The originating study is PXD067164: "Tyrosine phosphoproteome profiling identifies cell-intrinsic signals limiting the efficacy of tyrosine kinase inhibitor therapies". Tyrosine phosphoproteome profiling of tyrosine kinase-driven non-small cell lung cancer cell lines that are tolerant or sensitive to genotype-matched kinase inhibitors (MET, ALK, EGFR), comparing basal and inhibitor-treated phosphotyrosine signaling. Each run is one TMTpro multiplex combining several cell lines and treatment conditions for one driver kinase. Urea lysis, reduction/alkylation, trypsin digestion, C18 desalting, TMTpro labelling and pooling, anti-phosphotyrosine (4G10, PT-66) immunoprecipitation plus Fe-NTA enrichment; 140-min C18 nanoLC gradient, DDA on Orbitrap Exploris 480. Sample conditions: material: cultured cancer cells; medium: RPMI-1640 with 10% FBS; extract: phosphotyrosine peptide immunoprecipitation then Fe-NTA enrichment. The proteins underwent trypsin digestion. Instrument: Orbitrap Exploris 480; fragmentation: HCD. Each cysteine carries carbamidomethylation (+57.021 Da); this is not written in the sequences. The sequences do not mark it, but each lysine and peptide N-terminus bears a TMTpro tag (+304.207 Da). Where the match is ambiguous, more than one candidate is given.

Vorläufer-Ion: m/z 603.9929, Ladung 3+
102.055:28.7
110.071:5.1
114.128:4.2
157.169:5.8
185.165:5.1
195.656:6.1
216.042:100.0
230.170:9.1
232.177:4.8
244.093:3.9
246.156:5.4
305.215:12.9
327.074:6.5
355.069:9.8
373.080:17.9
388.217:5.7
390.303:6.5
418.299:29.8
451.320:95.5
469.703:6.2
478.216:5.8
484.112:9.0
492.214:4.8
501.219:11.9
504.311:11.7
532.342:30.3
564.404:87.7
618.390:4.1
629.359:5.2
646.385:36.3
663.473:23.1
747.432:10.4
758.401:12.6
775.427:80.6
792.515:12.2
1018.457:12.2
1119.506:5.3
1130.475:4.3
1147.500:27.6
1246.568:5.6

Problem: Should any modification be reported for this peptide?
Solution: Yes; phosphorylation on Y5.

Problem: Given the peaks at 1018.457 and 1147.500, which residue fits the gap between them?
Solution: With a residue mass of 129.043, glutamate (E) matches the gap of 129.043.

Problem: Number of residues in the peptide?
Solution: 9 amino acid residues.

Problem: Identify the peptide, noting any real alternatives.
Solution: LNNEY(+79.97)EVIK
Match probability: 0.99

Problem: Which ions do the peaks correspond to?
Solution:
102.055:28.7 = E immonium
110.071:5.1 = none
114.128:4.2 = none
157.169:5.8 = none
185.165:5.1 = none
195.656:6.1 = none
216.042:100.0 = Y(ph) immonium
230.170:9.1 = none
232.177:4.8 = none
244.093:3.9 = internal-NE
246.156:5.4 = none
305.215:12.9 = cleaved tag
327.074:6.5 = none
355.069:9.8 = internal-EY(+79.97)-H2O
373.080:17.9 = internal-EY(+79.97)
388.217:5.7 = none
390.303:6.5 = a1
418.299:29.8 = b1
451.320:95.5 = y1
469.703:6.2 = none
478.216:5.8 = none
484.112:9.0 = none
492.214:4.8 = none
501.219:11.9 = none
504.311:11.7 = none
532.342:30.3 = b2
564.404:87.7 = y2
618.390:4.1 = a3
629.359:5.2 = b3-NH3
646.385:36.3 = b3
663.473:23.1 = y3
747.432:10.4 = a4
758.401:12.6 = b4-NH3
775.427:80.6 = b4
792.515:12.2 = y4
1018.457:12.2 = b5
1119.506:5.3 = a6
1130.475:4.3 = b6-NH3
1147.500:27.6 = b6
1246.568:5.6 = b7

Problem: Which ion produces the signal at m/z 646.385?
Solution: m/z 646.385 = b3; the first 3 residues (LNN), charge 1+.

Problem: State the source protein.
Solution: Thyroid receptor-interacting protein 11 (TRIP11, Q15643), residues 448 to 456.

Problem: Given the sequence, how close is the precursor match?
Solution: Taking 603.9930 as the calculated m/z, the error equals -0.1 ppm.